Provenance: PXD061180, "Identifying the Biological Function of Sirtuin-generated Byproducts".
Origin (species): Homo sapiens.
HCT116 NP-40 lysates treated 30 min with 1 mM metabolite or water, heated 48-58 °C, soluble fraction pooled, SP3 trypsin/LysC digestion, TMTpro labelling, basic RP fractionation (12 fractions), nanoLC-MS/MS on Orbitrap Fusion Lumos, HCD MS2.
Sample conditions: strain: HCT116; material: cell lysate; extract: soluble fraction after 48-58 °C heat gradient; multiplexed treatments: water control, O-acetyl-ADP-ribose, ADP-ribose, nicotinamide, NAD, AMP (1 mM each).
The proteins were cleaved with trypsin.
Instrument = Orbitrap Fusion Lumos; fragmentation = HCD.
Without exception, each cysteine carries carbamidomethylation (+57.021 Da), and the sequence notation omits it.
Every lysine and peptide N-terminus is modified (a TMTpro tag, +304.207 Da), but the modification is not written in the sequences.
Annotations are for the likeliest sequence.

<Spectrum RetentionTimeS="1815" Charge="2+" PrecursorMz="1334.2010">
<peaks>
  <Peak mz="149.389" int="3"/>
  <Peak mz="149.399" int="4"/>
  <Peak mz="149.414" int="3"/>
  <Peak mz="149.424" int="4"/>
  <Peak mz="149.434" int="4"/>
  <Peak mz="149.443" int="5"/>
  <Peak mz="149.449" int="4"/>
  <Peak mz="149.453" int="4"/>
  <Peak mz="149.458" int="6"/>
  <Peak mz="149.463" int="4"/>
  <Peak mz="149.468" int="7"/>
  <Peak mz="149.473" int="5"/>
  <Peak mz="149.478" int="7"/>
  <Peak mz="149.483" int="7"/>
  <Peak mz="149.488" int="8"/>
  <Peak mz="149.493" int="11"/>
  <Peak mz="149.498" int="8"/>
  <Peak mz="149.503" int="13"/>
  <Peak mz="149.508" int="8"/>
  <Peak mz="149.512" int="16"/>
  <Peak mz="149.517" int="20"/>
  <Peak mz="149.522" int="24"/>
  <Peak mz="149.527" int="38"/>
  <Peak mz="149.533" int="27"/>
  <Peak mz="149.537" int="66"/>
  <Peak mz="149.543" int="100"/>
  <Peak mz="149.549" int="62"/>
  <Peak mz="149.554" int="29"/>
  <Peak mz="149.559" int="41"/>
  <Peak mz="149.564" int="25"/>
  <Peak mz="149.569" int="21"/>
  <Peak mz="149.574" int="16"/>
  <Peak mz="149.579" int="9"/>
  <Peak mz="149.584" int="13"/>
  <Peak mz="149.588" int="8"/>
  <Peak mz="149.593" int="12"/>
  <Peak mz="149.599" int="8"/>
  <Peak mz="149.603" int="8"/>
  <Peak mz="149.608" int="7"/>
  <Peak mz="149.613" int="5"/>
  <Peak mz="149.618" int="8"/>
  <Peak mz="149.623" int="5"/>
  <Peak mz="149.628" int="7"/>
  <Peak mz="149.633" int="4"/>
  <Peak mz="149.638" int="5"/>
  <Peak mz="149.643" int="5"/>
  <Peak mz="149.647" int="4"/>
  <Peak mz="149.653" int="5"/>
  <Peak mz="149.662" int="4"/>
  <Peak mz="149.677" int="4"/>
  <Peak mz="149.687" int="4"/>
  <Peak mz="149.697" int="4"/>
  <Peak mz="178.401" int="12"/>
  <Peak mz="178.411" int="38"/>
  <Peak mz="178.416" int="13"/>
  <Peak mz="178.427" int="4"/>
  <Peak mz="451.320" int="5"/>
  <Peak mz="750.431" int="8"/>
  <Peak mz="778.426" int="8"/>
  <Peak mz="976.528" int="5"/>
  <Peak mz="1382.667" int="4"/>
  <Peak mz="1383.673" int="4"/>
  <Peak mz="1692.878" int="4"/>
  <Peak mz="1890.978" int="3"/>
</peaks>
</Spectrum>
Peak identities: 750.431 (y4+) | 778.426 (b5+) | 976.528 (b7+) | 451.320 (y1+) | 1383.673 (y11+ iso1) | 1382.667 (y11+)
Assignment: PSSTTPTPLVSETGGNSPSDK (uncertain, 60%) / other (uncertain, 40%)
Measured neutral mass: 2666.387 Da